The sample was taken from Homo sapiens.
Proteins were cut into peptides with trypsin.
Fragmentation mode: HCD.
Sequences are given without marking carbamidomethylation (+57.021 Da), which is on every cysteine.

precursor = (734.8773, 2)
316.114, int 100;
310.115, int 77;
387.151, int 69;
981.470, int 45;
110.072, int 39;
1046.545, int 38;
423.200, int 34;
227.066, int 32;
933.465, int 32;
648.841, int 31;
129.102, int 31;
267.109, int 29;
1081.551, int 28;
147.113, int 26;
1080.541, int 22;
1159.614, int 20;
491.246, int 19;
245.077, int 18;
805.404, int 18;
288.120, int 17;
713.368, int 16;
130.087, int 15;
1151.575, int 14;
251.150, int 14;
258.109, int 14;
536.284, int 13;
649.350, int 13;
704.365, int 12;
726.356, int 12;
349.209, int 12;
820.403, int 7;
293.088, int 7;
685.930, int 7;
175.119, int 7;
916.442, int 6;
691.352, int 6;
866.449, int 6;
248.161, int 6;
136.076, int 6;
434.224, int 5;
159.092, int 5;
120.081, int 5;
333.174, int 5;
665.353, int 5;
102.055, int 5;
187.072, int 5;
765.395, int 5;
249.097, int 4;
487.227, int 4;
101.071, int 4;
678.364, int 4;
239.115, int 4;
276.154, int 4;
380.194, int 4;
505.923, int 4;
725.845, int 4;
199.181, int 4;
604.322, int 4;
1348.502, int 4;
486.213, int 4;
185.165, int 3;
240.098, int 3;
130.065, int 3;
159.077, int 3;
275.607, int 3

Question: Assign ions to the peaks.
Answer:
101.07 → Imm-Q
102.06 → Imm-E
110.07 → Imm-H
129.10 → y1-H2O
130.09 → y1-NH3
147.11 → y1
276.15 → y2
288.12 → internal TGE
310.12 → b2
333.17 → y3
423.20 → b3
434.22 → y4
491.25 → y5
536.28 → b4
604.32 → y6
648.84 → y12(2+)
726.36 → prec-NH3(2+)
805.40 → y8
916.44 → y9-NH3
933.47 → y9
1046.55 → y10
1159.61 → y11

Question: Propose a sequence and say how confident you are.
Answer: {"[Carbamyl]-EHLLQSNIGTGEK": "99%"}

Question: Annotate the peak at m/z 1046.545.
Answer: m/z 1046.545: y10, the last 10 residues (LQSNIGTGEK), charge 1+.

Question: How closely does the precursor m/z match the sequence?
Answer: With a calculated m/z of 734.8732, the error comes to +5.6 ppm.

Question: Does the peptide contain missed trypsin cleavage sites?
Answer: None.

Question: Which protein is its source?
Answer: E3 ubiquitin-protein ligase BRE1A (RNF20, Q5VTR2), residues 809 to 821.